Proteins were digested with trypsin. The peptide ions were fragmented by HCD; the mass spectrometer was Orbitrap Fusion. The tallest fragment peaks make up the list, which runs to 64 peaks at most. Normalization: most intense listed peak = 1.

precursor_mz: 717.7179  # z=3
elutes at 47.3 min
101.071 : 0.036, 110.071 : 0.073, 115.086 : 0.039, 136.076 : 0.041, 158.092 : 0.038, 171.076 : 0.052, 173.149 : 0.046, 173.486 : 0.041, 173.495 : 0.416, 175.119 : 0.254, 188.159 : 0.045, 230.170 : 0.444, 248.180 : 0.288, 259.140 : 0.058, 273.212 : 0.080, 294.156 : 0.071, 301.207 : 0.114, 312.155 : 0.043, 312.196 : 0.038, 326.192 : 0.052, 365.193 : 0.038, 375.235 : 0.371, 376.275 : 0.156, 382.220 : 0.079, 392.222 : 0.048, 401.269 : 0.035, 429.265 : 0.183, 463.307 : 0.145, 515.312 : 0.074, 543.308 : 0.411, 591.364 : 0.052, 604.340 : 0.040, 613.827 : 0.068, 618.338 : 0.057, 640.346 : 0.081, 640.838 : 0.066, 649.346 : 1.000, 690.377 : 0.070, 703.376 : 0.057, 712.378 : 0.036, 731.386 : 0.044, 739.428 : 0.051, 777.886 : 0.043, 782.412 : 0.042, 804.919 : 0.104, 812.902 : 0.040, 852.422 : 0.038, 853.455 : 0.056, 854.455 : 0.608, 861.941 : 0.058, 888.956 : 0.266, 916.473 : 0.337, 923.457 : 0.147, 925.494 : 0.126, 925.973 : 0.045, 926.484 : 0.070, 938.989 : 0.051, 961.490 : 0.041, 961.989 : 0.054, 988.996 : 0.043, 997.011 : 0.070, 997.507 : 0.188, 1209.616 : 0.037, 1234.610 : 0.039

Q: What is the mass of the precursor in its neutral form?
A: Applying (m/z − 1.00728) × 3 yields 2150.132 Da.

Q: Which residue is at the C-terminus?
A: R (arginine).

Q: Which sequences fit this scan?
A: [+229.1629]-AQNPVDAPGRPEVTDVTR
Confidence: almost certain, 99%
Other candidates: nothing close

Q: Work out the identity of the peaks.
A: imm(Q) 101.071 | y_1-NH3 158.092 | y_1 175.119 | intact tag 230.170 | y_2-NH3 259.140 | a_1 273.212 | b_1 301.207 | PVD internal 312.155 | y_3 375.235 | APGR internal 382.220 | a_2 401.269 | b_2 429.265 | a_3 515.312 | b_3 543.308 | y_11++ 613.827 | b_10++ 618.338 | y_12-H2O++ 640.346 | y_12-NH3++ 640.838 | y_12++ 649.346 | y_6 690.377 | b_12++ 731.386 | b_5 739.428 | y_15++ 804.919 | b_6 854.455 | y_16++ 861.941 | b_15++ 888.956 | y_8 916.473 | b_7 925.494 | y_17++ 925.973 | y_11-NH3 1209.616

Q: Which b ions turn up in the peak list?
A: b1, b2, b3, b5, b6, b7, b10, b12 and b15.

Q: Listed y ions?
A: y1, y3, y6, y8, y11, y12, y15, y16 and y17.

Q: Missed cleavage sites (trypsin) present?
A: The peptide contains none.